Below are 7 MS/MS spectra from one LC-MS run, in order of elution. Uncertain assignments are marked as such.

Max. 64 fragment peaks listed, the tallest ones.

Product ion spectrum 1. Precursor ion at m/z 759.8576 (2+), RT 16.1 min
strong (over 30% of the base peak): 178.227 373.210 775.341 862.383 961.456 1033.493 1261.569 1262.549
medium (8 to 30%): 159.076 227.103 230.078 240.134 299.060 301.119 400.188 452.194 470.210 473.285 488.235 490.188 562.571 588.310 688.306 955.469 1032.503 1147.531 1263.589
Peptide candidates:
  ASVNDAVSSAEDPEK - good
Explained intensity: 64%
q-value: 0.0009
Precursor neutral mass: 1517.701 Da
Order not shown by the fragments: A1-S2, A10-E11, P13-K15
Assignments: 159.076 b2 | 227.103 internal-PE | 230.078 internal-ND | 240.134 b3-H2O | 373.210 y3 | 400.188 internal-VNDA | 488.235 y4 | 688.306 y6 | 775.341 y7 | 862.383 y8 | 961.456 y9 | 1032.503 y10 | 1147.531 y11 | 1261.569 y12

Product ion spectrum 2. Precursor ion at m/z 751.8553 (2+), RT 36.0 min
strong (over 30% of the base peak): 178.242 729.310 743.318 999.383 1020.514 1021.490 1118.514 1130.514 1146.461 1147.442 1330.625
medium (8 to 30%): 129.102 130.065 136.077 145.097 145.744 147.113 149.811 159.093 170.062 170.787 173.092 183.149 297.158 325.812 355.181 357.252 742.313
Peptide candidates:
  TASISDSEDAFPLK with a sodium ion in place of a proton (+21.982 Da); the site is not settled - tentative
Precursor neutral mass: 1501.696 Da
Assignments: 129.102 y1-H2O | 145.097 a2 | 147.113 y1 | 173.092 b2 | 357.252 y3 | 999.383 b10 | 1130.514 y10 | 1146.461 b11 | 1330.625 y12

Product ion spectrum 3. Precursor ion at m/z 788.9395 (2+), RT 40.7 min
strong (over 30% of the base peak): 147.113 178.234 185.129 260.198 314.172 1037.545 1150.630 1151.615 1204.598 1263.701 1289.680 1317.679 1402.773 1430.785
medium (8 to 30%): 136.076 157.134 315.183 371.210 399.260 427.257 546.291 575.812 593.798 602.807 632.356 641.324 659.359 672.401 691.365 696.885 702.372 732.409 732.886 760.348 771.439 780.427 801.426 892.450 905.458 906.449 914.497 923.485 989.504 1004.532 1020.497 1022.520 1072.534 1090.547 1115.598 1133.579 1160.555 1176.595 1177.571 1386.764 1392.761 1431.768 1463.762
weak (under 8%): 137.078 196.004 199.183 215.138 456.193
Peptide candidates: no reliable match
Precursor neutral mass: 1575.864 Da

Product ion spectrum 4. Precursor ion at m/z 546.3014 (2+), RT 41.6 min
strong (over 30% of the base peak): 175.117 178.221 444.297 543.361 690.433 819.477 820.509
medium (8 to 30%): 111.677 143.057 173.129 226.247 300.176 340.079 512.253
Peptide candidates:
  GDVEFVGVLR as its M+1 isotope - firm
Explained intensity: 44%
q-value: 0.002
Precursor neutral mass: 1090.588 Da (M+1 peak)
Order not shown by the fragments: G1-V3, G7-L9
Assignments: 175.117 y1 | 444.297 y4 | 543.361 y5 | 690.433 y6 | 819.477 y7

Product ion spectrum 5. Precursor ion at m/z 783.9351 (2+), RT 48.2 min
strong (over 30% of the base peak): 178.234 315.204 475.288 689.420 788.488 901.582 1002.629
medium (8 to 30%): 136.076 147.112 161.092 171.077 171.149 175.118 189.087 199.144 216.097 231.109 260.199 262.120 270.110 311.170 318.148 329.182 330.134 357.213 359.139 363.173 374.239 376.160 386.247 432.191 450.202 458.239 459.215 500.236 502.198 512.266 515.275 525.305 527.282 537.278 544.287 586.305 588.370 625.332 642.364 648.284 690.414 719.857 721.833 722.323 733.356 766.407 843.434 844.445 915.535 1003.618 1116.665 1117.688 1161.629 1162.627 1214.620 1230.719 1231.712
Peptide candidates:
  STFNNTIVTITNLK as its M+1 isotope - firm
Explained intensity: 52%
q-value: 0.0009
Precursor neutral mass: 1565.856 Da (M+1 peak)
Order not shown by the fragments: S1-T2
Assignments: 147.112 y1 | 161.092 a2 | 171.077 b2-H2O | 189.087 b2 | 216.097 internal-NT | 260.199 y2 | 262.120 internal-FN | 311.170 internal-NTI-H2O | 318.148 b3-H2O | 329.182 internal-NTI | 357.213 y3-NH3 | 374.239 y3 | 376.160 internal-FNN | 432.191 b4-H2O | 450.202 b4 | 475.288 y4 | 588.370 y5 | 689.420 y6 | 788.488 y7 | 901.582 y8 | 1002.629 y9 | 1116.665 y10 | 1230.719 y11 | 1231.712 y11 13C

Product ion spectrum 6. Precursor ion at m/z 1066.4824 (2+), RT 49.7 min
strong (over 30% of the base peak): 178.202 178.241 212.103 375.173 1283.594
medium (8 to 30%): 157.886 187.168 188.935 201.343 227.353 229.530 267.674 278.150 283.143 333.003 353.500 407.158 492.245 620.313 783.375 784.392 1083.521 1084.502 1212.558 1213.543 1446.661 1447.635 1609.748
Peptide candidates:
  YFPNYYAESNVFQDVM[+15.9949]K as its M+1 isotope - good
Explained intensity: 27%
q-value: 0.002
Precursor neutral mass: 2130.950 Da (M+1 peak)
Order not shown by the fragments: Y1-N4, S9-V11, F12-K17
Assignments: 283.143 a2 | 783.375 y6 | 1083.521 y9 | 1212.558 y10 | 1283.594 y11 | 1446.661 y12 | 1609.748 y13

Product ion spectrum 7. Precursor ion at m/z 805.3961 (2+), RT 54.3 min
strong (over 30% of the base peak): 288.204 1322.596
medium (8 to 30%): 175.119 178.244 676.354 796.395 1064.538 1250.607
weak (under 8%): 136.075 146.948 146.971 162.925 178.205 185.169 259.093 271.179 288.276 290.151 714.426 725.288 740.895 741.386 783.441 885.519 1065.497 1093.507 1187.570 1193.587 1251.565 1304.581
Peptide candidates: none found
Precursor neutral mass: 1608.778 Da

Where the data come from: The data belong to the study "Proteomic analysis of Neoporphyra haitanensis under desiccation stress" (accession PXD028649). Sample species: Pyropia haitanensis. Sample conditions: material: thalli; treatment: hydrated (control). Proteolysis was carried out with trypsin. Instrument: Orbitrap Fusion Lumos; fragmentation: HCD.